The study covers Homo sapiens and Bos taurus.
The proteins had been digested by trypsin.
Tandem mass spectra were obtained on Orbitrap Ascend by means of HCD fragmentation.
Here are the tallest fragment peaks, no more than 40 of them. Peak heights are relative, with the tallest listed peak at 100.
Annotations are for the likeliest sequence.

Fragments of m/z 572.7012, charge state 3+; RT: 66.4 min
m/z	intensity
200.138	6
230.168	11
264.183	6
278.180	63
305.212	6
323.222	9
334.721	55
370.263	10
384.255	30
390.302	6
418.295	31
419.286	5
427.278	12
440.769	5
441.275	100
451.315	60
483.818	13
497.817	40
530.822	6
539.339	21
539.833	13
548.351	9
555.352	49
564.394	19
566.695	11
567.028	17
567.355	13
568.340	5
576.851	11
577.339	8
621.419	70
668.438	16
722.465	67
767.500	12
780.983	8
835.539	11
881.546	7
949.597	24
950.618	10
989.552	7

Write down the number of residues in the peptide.
Its length is 10 residues.

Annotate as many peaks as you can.
278.180: b2^2, 305.212: whole tag, 334.721: b3^2, 384.255: b4^2, 390.302: a1, 418.295: b1, 441.275: b5^2, 451.315: y1, 497.817: b6^2, 539.339: b7-18^2, 539.833: b7-17^2, 555.352: b2, 564.394: y2, 566.695: precursor-18^3, 567.028: precursor-17^3, 568.340: b8-17^2, 576.851: b8^2, 621.419: y3, 668.438: b3, 722.465: y4, 767.500: b4, 881.546: b5, 949.597: y6

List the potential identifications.
* [+304.2071]-IHLVNLTGLK[+304.2071]	99%